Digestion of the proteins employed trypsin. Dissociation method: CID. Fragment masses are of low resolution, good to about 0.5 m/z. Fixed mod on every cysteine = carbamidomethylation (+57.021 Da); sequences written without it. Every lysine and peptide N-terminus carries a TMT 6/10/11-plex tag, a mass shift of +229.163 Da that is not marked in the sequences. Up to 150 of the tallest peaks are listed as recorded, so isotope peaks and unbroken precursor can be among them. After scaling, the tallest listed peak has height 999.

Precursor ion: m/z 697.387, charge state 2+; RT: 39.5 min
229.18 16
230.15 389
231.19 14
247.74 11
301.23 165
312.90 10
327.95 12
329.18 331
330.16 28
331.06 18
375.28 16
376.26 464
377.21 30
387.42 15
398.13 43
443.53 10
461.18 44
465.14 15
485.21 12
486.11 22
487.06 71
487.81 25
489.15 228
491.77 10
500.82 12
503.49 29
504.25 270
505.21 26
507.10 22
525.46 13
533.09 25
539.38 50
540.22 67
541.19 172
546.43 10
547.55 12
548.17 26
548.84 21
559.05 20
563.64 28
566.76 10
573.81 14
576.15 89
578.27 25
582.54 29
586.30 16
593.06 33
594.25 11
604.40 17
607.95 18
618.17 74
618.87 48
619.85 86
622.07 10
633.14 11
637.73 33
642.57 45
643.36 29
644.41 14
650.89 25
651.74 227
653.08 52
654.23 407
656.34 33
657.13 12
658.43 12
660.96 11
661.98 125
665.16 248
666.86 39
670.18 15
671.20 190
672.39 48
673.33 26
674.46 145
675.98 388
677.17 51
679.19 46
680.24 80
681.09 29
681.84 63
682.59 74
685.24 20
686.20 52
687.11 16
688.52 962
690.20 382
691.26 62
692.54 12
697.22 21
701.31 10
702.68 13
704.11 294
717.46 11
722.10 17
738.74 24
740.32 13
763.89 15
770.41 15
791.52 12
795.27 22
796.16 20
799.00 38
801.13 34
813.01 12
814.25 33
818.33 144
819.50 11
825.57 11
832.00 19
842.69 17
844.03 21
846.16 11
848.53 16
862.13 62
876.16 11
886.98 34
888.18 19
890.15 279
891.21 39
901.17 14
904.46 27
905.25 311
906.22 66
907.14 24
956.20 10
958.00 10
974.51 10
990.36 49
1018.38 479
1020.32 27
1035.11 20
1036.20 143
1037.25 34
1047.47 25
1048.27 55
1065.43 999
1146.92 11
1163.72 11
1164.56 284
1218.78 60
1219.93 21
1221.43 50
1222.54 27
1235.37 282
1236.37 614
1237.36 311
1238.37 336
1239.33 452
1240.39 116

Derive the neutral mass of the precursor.
With 1.00728 as the proton mass, (m/z − 1.00728) × 2 = 1392.759 Da.

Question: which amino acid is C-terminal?
Lysine, i.e. K.

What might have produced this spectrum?
1) VCSQWQK | very high, 99%

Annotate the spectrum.
376.26: y1 | 504.25: y2 | 690.20: y3 | 818.33: y4 | 905.25: y5 | 1065.43: y6 | 329.18: b1 | 489.15: b2 | 576.15: b3 | 704.11: b4 | 890.15: b5 | 1018.38: b6 | 1047.47: y6-H2O | 686.20: b4-H2O | 301.23: a1 | 461.18: a2 | 548.17: a3 | 688.52: parent-H2O(2+) | 377.21: y1 13C | 505.21: y2 13C | 687.11: b4-H2O 13C | 691.26: y3 13C | 819.50: y4 13C | 891.21: b5 13C | 906.22: y5 13C

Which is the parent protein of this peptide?
Protein phosphatase 1F (Ppm1f, Q8CGA0), residues 133 to 139.

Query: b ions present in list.
b1, b2, b3, b4, b5 and b6.

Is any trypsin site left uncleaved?
There are none.

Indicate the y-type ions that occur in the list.
y1, y2, y3, y4, y5 and y6.